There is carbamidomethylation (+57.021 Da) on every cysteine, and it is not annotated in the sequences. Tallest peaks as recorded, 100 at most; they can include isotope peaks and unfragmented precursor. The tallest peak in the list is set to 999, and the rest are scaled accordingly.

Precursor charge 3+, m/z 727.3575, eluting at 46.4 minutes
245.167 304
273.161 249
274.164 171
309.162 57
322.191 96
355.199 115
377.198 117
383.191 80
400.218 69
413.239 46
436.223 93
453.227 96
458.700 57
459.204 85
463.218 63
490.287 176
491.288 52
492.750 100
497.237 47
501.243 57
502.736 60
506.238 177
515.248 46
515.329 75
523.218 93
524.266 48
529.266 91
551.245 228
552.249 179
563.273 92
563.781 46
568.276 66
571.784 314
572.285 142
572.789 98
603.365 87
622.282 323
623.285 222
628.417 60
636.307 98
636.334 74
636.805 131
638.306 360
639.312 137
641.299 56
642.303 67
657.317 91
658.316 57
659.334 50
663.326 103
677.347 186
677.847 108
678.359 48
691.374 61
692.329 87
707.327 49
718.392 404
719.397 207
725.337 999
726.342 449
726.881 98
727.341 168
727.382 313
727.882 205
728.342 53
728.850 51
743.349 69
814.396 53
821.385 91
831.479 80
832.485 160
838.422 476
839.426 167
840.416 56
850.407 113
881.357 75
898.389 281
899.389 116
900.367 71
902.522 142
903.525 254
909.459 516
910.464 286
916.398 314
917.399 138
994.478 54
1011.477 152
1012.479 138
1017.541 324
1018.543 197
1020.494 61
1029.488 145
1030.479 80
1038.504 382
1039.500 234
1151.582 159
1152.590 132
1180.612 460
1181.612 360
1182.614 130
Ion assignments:
322.191  y2 +FR
453.227  y3 +M
524.266  y4 +A
638.306  y5 +N
725.337  y6 +S
838.422  y7 +L
909.459  y8 +A
1038.504  y9 +E
1151.582  y10 +I
400.218  b4
529.266  b5 +E
657.317  b6 +Q
916.398  b9 +DGS
1029.488  b10 +I
707.327  y6-H2O
821.385  y7-NH3
1020.494  y9-H2O
383.191  b4-NH3
898.389  b9-H2O
1011.477  b10-H2O
639.312  y5 13C
658.316  b6 13C
726.342  y6 13C
727.341  y6 13C2
728.342  y6 13C3
839.426  y7 13C
899.389  b9-H2O 13C
910.464  y8 13C
917.399  b9 13C
1012.479  b10-H2O 13C
1039.500  y9 13C
1152.590  y10 13C
Best match: QSAIEQDGSIIEALSNAMFR [high, 99%]
Theoretical neutral mass: 2179.0579 Da
Precursor mass error: -3.3 ppm
Share of listed intensity explained: 42%
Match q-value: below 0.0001
Source protein: Translation initiation factor IF-1 (infA, A0A1G5J834)
Neutral mass: 2179.051 Da

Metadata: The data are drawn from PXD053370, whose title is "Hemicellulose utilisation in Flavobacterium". Sample origin: Flavobacterium sp. F52. The sample: strain: DSM2064 (UW101); material: whole cells; medium: minimal A medium with xyloglucan. Digest: trypsin. The measurements were made on Orbitrap Fusion.